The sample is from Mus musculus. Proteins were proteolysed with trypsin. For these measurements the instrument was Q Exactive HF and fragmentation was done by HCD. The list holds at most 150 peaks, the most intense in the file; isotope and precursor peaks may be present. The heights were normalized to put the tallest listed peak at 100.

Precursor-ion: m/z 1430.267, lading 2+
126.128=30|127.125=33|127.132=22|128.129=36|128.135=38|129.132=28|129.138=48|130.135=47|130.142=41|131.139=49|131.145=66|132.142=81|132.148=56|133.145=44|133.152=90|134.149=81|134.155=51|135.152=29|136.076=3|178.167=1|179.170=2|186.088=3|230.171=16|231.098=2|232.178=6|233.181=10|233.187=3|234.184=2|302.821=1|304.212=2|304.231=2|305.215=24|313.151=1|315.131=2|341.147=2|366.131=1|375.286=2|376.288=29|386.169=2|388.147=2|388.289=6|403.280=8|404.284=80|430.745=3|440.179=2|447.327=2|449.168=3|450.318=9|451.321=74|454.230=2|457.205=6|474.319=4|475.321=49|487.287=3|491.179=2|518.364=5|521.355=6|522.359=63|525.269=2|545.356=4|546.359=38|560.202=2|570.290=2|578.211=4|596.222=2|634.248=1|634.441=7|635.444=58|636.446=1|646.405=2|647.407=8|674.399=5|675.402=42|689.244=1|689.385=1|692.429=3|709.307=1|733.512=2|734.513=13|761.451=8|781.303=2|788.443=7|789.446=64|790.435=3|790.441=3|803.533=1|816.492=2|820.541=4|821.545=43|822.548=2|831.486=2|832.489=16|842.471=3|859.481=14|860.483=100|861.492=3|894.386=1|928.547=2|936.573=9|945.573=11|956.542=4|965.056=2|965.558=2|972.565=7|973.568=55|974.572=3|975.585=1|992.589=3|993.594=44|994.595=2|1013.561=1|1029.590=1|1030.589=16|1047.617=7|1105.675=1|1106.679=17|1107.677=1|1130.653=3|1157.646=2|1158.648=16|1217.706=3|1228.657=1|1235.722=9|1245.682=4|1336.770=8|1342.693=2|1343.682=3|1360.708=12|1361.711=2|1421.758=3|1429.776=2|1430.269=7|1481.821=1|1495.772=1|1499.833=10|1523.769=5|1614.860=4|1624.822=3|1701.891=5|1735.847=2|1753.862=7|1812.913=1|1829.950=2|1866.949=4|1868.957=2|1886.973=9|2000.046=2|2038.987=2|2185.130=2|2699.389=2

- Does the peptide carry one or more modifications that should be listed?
  Yes, modified as follows: a TMTpro tag on the N-terminus and a TMTpro tag on K22.

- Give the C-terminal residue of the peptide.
  Lysine (K)

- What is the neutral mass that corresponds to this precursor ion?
  2858.519 Da, which is the difference m/z − 1.00728 multiplied by 2.

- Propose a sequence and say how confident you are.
  (tmtpro)-VAAENAIGQSDYTEIGDSVLAK(tmtpro), near certain

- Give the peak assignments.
  860.483,b(6)
133.152,tag reporter
134.149,tag reporter
132.142,tag reporter
404.284,b(1)
451.321,y(1)
131.145,tag reporter
789.446,b(5)
522.359,y(2)
635.444,y(3)
132.148,tag reporter
973.568,b(7)
134.155,tag reporter
131.139,tag reporter
475.321,b(2)
129.138,tag reporter
130.135,tag reporter
133.145,tag reporter
993.594,y(7)
821.545,y(5)
675.402,b(4)
130.142,tag reporter
128.135,tag reporter
546.359,b(3)
128.129,tag reporter
127.125,tag reporter
126.128,tag reporter
135.152,tag reporter
376.288,a(1)
129.132,tag reporter
305.215,cleaved tag
127.132,tag reporter
1106.679,y(8)
832.489,a(6)
1158.648,b(9)
1030.589,b(8)
734.513,y(4)
1360.708,b(11)
945.573,a(7)
1499.833,y(11)
1886.973,y(15)
1235.722,y(9)
936.573,y(6)
1336.770,y(10)
761.451,a(5)
647.407,a(4)
1753.862,b(14)
1430.269,p 2+
1701.891,y(13)
518.364,a(3)
1523.769,b(12)
956.542,b(7)-NH3
1866.949,b(15)
1245.682,b(10)
1614.860,y(12)
1624.822,b(13)
842.471,b(6)-H2O
861.492,b(6) M+1
1217.706,y(9)-H2O
974.572,b(7) M+1
186.088,NA internal
136.076,imm Y
1343.682,b(11)-NH3
1421.758,p-NH3 2+
1130.653,a(9)
2000.046,y(16)
1868.957,y(15)-H2O
2038.987,b(17)
447.327,a(2)
315.131,AEN internal
1342.693,b(11)-H2O
994.595,y(7) M+1
231.098,TE internal
1829.950,y(14)
388.147,GQSD internal
1735.847,b(14)-H2O
822.548,y(5) M+1
386.169,AAEN internal
1361.711,b(11) M+1
2185.130,y(18)
803.533,y(5)-H2O
1107.677,y(8) M+1
1495.772,a(12)
366.131,SDY internal
1228.657,b(10)-NH3
1812.913,y(14)-NH3
636.446,y(3) M+1
1481.821,y(11)-H2O
1013.561,b(8)-NH3

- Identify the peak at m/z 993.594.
  The ion y(7) gives the peak at m/z 993.594; it corresponds to the last 7 residues (GDSVLAK), charge 1+.